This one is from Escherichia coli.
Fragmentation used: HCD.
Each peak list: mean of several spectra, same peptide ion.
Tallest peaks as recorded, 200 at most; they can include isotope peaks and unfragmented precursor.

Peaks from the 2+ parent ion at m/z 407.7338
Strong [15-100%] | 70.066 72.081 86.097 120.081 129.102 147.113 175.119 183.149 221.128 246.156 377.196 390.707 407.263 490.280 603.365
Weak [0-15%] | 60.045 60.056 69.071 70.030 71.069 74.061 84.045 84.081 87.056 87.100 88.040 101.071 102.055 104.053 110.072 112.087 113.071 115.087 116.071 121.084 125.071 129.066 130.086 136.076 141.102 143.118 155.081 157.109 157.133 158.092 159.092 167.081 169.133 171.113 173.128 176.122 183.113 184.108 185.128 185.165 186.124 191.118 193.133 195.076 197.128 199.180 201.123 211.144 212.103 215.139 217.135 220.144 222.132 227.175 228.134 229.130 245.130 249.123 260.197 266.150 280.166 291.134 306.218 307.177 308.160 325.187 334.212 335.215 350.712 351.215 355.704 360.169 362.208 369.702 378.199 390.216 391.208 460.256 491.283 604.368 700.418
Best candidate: NPLLMAR
How sure: 0.99
Formula: C35H63N11O9S; Monoisotopic mass: 813.4531 Da; Matched intensity: 52%; Backbone bonds with an ion: 6 of 6; Order taken from the database: none
Explained peaks:
- 86.097: Imm-L/I
- 70.066: Imm-P
- 490.280: y4
- 377.196: y3
- 175.119: y1
- 603.365: y5
- 246.156: y2
- 183.149: int. PL-28
- 350.712: y6^2+
- 308.160: b3-17
- 491.283: y4 iso1
- 211.144: int. PL
- 87.056: a1
- 199.180: int. LL-28
- 212.103: b2
- 184.108: a2
- 325.187: b3
- 195.076: b2-17
- 158.092: y1-17
- 307.177: b3-18
- 229.130: y2-17
- 604.368: y5 iso1
- 112.087: Imm-R-17
- 378.199: y3 iso1
- 351.215: y6^2+ iso1
- 227.175: int. LL
- 104.053: Imm-M
- 87.100: Imm-L/I iso1
- 700.418: y6
- 217.135: int. LM-28
- 360.169: y3-17
- 245.130: int. LM
- 71.069: Imm-P iso1
- 176.122: y1 iso1
- 157.109: y1-18